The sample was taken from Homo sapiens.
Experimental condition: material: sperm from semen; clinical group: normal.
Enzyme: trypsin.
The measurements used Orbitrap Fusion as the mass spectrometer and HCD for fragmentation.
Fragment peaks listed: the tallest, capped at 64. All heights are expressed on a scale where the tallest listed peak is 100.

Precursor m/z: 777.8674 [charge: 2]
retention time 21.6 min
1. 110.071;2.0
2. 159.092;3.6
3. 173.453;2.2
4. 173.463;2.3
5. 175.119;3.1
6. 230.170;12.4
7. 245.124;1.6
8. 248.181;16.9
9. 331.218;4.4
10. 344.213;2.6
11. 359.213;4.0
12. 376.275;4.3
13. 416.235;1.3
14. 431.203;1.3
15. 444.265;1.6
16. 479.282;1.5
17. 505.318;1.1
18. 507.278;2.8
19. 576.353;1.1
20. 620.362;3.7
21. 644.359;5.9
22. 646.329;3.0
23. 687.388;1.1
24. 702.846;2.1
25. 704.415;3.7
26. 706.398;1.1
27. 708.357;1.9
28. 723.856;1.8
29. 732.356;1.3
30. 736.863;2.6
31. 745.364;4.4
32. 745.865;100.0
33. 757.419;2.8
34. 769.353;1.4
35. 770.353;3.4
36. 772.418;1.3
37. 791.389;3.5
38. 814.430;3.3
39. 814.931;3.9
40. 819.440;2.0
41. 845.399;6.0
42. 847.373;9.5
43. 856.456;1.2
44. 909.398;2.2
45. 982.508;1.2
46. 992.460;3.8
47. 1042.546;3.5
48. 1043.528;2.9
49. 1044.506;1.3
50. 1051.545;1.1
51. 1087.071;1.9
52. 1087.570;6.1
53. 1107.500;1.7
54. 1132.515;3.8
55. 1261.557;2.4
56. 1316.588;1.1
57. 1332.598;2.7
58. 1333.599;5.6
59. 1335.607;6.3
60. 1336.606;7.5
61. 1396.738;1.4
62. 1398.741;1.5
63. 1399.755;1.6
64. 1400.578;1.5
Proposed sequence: (tmt)-EGM(ox)GAW(diox)PTWSR (prob. 0.40)
Measured neutral mass: 1553.720 Da
Peak identities:
| m/z | ion |
|---|---|
| 175.119 | y_1 |
| 646.329 | y_5 |
| 992.460 | y_8 |
| 359.213 | b_1 |
| 416.235 | b_2 |
| 909.398 | b_6 |
| 1107.500 | b_8 |
| 245.124 | y_2-NH3 |
| 431.203 | y_3-NH3 |
| 847.373 | y_6-NH3 |
| 1132.515 | y_10-CH4SO |
| 845.399 | b_6-CH4SO |
| 331.218 | a_1 |
| 745.865 | parent-CH4SO++ |
| 769.353 | parent-NH3++ |
| 159.092 | imm W |
| 230.170 | cleaved tag |